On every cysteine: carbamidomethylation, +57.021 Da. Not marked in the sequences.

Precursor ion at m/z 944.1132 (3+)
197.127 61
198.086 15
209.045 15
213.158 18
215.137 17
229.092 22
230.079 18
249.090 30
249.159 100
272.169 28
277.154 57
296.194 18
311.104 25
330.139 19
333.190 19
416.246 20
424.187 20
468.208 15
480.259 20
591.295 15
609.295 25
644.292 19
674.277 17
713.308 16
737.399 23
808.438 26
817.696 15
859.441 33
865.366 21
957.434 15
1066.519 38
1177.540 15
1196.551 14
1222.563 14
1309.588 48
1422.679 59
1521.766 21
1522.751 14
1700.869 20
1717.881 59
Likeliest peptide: IYM(ox)TGMANNTPVVLNEEEAKEFWK
Confidence: more likely than not
Close rivals: IYMTGM(ox)ANNTPVVLNEEEAKEFWK [less likely]
Taxon: Nitrospira moscoviensis
Precursor neutral mass: 2829.318 Da
Peak assignments for the leading candidate:
m/z 249.159: a2
m/z 197.127: int PV
m/z 1717.881: y14
m/z 1422.679: y11
m/z 277.154: b2
m/z 1309.588: b12
m/z 1066.519: y8
m/z 859.441: y14^2
m/z 249.090: int M(ox)T
m/z 808.438: y6
m/z 609.295: y4
m/z 311.104: int YM(ox)
m/z 737.399: y5
m/z 229.092: int NN
m/z 1521.766: b14
m/z 1700.869: y14-17
m/z 424.187: b3
m/z 480.259: y3
m/z 330.139: int NNT
m/z 333.190: y2
m/z 296.194: int PVV
m/z 213.158: int VL
m/z 713.308: b6
m/z 591.295: y4-18
m/z 1177.540: y9-18

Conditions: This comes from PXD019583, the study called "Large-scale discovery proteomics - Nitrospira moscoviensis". The analysed material came from Nitrospira moscoviensis. Conditions of this sample: run type: fraction series; strain: M-1; genome: NZ_CP011801.1; material: cells; medium: NOB mineral salts medium with nitrite; setting: membrane bioreactor, steady state; extract: soluble protein fraction, high pH reversed-phase fractionated; fraction: high pH fraction 6. The enzyme used for digestion was trypsin. Measured on Q Exactive.